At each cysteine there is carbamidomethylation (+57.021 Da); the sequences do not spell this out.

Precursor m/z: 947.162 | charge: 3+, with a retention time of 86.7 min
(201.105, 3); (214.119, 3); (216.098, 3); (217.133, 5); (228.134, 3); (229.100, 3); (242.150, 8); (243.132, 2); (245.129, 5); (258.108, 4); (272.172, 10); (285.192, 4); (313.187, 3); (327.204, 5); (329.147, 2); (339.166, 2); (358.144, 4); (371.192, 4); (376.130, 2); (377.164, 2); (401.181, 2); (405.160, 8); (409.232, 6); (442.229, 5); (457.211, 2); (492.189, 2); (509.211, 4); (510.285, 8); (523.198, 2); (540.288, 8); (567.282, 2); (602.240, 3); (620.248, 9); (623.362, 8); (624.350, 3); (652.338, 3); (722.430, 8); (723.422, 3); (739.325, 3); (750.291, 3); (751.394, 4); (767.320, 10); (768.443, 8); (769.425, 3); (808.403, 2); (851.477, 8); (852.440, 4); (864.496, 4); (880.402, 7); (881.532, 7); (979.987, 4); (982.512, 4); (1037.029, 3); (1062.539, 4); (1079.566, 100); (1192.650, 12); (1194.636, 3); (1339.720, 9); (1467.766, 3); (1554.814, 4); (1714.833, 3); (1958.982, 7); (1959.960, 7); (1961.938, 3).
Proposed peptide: ALGAELNVLPFCSQFIPMEVITHPR
Posterior probability: 0.99
Molecular formula: C129H203N33O35S2
Bonds covered: 17 of 24
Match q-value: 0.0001
Protein match: formyltetrahydrofolate dehydrogenase (DPMN_000340, A0A9D4RPE9)
Location: 354-378
Species: Dreissena polymorpha
Matched peaks: 201.105 int(PM-CO); 214.119 int(NV); 216.098 int(SQ); 217.133 int(PF-CO); 228.134 int(LN); 229.100 int(PM); 242.150 b3+; 243.132 int(EL); 245.129 int(PF); 258.108 int(GAE); 272.172 y2+; 285.192 a4+; 313.187 b4+; 327.204 int(LNV); 358.144 int(PME); 371.192 int(LGAE); 376.130 int(CSQ); 405.160 int(PFC); 409.232 y3+; 442.229 b5+; 457.211 int(PMEV); 492.189 int(PFCS); 510.285 y4+; 523.198 int(FCSQ); 540.288 y9++; 620.248 int(PFCSQ); 623.362 y5+; 652.338 b7-NH3+; 722.430 y6+; 751.394 b8-NH3+; 767.320 int(PFCSQF); 851.477 y7+; 979.987 y16++; 982.512 y8+; 1062.539 y9-NH3+; 1079.566 y9+; 1192.650 y10+; 1339.720 y11+; 1467.766 y12+; 1554.814 y13+; 1714.833 y14+; 1958.982 y16+

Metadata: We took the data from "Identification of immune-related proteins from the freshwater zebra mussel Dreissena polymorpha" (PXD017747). Sample: Dreissena polymorpha. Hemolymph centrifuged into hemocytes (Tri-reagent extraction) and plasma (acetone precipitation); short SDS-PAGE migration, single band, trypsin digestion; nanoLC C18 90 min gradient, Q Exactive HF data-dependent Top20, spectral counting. The proteins were cleaved with trypsin. The experiment used Q Exactive HF as its mass spectrometer.